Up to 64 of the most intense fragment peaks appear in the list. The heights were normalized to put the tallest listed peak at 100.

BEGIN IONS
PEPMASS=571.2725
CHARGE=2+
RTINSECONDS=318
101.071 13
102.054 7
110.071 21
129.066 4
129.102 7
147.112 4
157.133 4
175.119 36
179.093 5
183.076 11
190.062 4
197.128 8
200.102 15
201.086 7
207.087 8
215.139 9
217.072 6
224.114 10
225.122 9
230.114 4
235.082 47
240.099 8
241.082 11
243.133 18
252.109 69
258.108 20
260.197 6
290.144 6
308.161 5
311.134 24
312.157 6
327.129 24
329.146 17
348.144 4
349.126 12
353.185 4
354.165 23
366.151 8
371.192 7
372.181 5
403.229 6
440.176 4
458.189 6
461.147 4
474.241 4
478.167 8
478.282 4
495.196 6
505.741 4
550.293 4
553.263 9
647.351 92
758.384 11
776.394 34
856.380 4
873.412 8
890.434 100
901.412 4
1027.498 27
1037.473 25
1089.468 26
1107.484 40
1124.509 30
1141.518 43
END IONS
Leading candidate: NHNEPFLDR
Est. probability: 0.99
Other candidates: -
Monoisotopic mass: 1140.5312 Da | Share of listed intensity explained: 51% | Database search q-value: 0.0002
Peak labels: 102.054 (imm. E); 110.071 (imm. H); 175.119 (y1+); 224.114 (a2+); 235.082 (b2-NH3+); 252.109 (b2+); 290.144 (y2+); 348.144 (b3-H2O+); 349.126 (b3-NH3+); 366.151 (b3+); 403.229 (y3+); 478.167 (b4-NH3+); 495.196 (b4+); 505.741 (y8-NH3++); 550.293 (y4+); 647.351 (y5+); 758.384 (y6-H2O+); 776.394 (y6+); 873.412 (y7-NH3+); 890.434 (y7+); 1027.498 (y8+)

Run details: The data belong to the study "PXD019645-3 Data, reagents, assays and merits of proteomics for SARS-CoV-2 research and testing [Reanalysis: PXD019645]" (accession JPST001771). Sample details: material: cells. Enzymatic digestion was performed using trypsin. Tandem mass spectra were obtained on Orbitrap Fusion Lumos.